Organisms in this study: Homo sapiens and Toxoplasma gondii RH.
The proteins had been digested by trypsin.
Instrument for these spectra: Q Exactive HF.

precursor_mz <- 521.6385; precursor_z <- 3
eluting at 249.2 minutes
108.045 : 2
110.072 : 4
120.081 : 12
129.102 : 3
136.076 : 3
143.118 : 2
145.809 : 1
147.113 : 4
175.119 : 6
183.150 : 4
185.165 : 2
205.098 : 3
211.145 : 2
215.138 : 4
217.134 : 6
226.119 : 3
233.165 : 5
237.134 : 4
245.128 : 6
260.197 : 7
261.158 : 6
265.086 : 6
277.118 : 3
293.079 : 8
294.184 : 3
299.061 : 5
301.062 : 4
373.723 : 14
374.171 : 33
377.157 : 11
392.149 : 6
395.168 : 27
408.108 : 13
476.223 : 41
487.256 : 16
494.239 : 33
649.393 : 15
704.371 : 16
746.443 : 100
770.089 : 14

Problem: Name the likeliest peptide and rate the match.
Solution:
  EQHVPLLPFEILK (0.99)

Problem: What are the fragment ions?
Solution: [(110.072, "imm H"), (120.081, "imm F"), (129.102, "y1-H2O+"), (147.113, "y1+"), (183.150, "internal PL-CO"), (211.145, "internal PL"), (217.134, "internal PF-CO"), (237.134, "internal HV"), (245.128, "internal PF"), (260.197, "y2+"), (277.118, "internal FE"), (373.723, "y6++"), (374.171, "internal PFE"), (377.157, "b3-H2O+"), (395.168, "b3+"), (476.223, "b4-H2O+"), (487.256, "internal LPFE"), (494.239, "b4+"), (649.393, "y5+"), (704.371, "b6+"), (746.443, "y6+")]

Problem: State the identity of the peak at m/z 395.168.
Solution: m/z 395.168: b3+, the first 3 residues (EQH), charge 1+.

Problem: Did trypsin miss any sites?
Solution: It has none.

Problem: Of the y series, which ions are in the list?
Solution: y1, y2, y5 and y6.